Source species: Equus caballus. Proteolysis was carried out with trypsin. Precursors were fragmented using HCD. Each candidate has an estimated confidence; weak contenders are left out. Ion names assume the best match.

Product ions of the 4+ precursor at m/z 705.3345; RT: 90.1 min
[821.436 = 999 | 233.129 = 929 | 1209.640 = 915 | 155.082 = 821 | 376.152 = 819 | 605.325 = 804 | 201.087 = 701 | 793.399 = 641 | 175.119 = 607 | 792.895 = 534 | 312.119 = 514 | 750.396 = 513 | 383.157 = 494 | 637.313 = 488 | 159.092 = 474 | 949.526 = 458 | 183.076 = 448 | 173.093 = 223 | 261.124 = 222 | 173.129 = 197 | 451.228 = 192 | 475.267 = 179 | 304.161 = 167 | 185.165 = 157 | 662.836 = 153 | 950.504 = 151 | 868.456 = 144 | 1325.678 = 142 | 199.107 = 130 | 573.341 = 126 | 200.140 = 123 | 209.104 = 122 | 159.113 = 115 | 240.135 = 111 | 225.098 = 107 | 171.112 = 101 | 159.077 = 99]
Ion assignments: [(159.077, "int(GT)"), (159.092, "immonium W"), (171.112, "int(TP-CO)"), (173.093, "a2"), (175.119, "y1"), (183.076, "b2-H2O"), (199.107, "int(TP)"), (200.140, "int(KA)"), (201.087, "b2"), (233.129, "int(PY-CO)"), (261.124, "int(PY)"), (304.161, "y2"), (312.119, "b3-H2O"), (376.152, "int(PYD)"), (383.157, "b4-H2O"), (451.228, "y3"), (475.267, "y7 2+"), (573.341, "int(PYKAL)"), (605.325, "y9 2+"), (637.313, "y4"), (662.836, "y10 2+"), (750.396, "y5"), (792.895, "y12 2+"), (793.399, "y12 2+ iso1"), (821.436, "y6"), (949.526, "y7"), (1209.640, "y9")]
Best candidate: EAEAMKATEDGTPYDPYKALWFER
Estimated confidence: 0.90
Modified residues: none
Theoretical neutral mass: 2817.2956 Da
Precursor error: +4.7 ppm
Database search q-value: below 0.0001
Residues the ladder does not order: E1-A2, E3-T12, P13-Y14, P16-Y17